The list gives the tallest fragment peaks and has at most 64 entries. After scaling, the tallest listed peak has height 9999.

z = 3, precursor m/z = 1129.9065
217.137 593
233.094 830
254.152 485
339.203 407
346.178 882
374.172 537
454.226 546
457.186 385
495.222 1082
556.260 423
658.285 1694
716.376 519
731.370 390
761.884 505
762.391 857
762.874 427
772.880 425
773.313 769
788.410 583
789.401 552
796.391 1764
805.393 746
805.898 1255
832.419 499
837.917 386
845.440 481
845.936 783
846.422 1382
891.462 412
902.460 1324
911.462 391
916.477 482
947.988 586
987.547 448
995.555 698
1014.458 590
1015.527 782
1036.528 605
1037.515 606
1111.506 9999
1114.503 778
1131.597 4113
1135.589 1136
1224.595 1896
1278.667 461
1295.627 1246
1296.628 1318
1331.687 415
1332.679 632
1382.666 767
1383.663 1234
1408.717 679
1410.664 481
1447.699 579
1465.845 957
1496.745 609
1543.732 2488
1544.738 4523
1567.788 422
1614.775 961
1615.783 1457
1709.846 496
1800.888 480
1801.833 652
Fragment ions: 217.137: a2, 339.203: internal AIPG, 346.178: a3, 374.172: b3, 495.222: y4, 556.260: y10²⁺, 658.285: y5, 761.884: b13²⁺, 762.391: b13²⁺ M+1, 773.313: y6, 796.391: b14-H2O²⁺, 805.393: b14²⁺, 805.898: b14²⁺ M+1, 845.936: b15-H2O²⁺, 846.422: b15-NH3²⁺, 902.460: b16-H2O²⁺, 911.462: b16²⁺, 1014.458: y9, 1036.528: b9, 1111.506: y10, 1135.589: b10, 1224.595: y11, 1295.627: b11, 1296.628: b11 M+1, 1382.666: y13, 1383.663: y13 M+1, 1408.717: b12
ID: MLELQNGHIVC[Carbamidomethyl]LNSVLALSAIPGAIDYC[Carbamidomethyl]TSK
Assignment confidence: near certain
Mods: carbamidomethylation on C11 and carbamidomethylation on C28
Chemical formula: C147H243N39O46S3
Error: -1.8 ppm
Cleavages seen: 15 of 30
From protein: Short-chain dehydrogenase/reductase 3 (DHRS3, O75911)
Location: 162-192
Measured neutral mass: 3386.698 Da
Order not fixed by the main ion series: M1-E3, L4-I9, V15-L16, A17-L18, S19-A20, G23-I25, C28-K31

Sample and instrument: This one is from Homo sapiens. The sample: material: retinal pigment epithelium, organelle-enriched fraction; clinical group: early AMD (Minnesota Grading System stage 2). Digestion protease: trypsin. The mass spectrometer was Orbitrap Fusion Lumos.